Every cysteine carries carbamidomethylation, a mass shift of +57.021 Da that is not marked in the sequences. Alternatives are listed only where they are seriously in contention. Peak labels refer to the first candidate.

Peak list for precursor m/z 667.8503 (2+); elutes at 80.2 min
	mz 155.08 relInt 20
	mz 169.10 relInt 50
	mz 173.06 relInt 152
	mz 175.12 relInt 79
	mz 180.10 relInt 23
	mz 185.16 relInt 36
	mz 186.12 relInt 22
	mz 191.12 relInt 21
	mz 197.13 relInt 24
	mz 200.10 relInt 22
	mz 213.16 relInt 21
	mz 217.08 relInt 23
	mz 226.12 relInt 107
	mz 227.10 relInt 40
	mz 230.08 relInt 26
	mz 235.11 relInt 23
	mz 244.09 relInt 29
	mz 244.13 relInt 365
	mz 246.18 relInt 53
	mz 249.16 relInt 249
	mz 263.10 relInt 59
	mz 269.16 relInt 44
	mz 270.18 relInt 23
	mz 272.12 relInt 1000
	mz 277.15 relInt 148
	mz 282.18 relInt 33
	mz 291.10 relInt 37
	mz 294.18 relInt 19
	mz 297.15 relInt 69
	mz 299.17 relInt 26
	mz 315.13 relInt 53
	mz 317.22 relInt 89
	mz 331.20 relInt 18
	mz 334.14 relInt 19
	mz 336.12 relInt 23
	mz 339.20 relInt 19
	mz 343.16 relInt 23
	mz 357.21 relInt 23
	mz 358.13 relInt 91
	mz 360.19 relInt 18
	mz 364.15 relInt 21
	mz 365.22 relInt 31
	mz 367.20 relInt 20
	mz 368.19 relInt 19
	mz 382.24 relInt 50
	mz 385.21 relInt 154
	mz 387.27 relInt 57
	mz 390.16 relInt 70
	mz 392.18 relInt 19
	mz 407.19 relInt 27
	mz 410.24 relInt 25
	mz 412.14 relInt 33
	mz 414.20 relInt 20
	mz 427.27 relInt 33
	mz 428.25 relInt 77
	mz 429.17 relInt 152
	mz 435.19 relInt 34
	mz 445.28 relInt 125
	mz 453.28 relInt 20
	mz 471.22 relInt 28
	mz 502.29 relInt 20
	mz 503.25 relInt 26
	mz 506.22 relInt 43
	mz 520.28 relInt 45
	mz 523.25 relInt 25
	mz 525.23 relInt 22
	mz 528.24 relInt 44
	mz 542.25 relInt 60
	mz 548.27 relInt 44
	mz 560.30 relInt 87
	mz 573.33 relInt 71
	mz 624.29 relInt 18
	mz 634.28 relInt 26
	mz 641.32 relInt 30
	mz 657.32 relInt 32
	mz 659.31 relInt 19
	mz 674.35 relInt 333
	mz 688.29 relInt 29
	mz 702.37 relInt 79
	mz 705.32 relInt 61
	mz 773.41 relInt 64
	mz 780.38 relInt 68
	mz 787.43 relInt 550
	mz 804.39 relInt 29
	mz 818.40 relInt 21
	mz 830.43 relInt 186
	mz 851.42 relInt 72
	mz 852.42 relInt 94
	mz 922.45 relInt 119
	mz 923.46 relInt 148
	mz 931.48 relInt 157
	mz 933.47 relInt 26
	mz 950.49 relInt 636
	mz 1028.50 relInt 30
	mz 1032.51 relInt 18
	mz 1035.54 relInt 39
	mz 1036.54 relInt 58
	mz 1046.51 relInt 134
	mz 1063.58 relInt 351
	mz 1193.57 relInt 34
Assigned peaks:
b2 173.06
internal VL-CO 185.16
internal QA 200.10
internal VL 213.16
internal ND 230.08
internal DQ 244.09
a3 244.13
y2 246.18
internal LY-CO 249.16
b3 272.12
internal LY 277.15
internal QAV 299.17
internal DQA 315.13
y3 317.22
internal IND 343.16
a4 357.21
internal NDQ 358.13
b4-H2O 367.20
b4 385.21
internal DQAV 414.20
y4-H2O 427.27
y4-NH3 428.25
internal NDQA 429.17
y4 445.28
internal INDQ 471.22
internal YIND 506.22
a5 520.28
b5 548.27
y5 560.30
y6-NH3 657.32
y6 674.35
y7 787.43
y8-NH3 933.47
y8 950.49
y9 1063.58
Assignment: DGVLYINDQAVK
Match probability: 0.99
Modifications: none | Calculated mass: 1333.6878 Da | Precursor mass error: -1.3 ppm | Intensity explained: 63% | Backbone bonds with an ion: 9 of 11 | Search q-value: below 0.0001 | Organism: Ruegeria pomeroyi | Neutral mass: 1333.686 Da

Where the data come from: The study's record names Alteromonas macleodii and Ruegeria pomeroyi DSS-3. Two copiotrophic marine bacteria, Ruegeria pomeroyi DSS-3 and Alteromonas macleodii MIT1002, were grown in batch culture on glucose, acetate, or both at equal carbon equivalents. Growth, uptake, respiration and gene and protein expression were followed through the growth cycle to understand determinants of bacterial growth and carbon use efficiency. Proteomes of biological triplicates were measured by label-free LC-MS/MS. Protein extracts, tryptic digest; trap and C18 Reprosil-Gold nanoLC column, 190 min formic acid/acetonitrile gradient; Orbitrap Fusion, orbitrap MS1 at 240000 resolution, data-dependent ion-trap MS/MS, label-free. Digest: trypsin. Mass spectrometer: Orbitrap Fusion.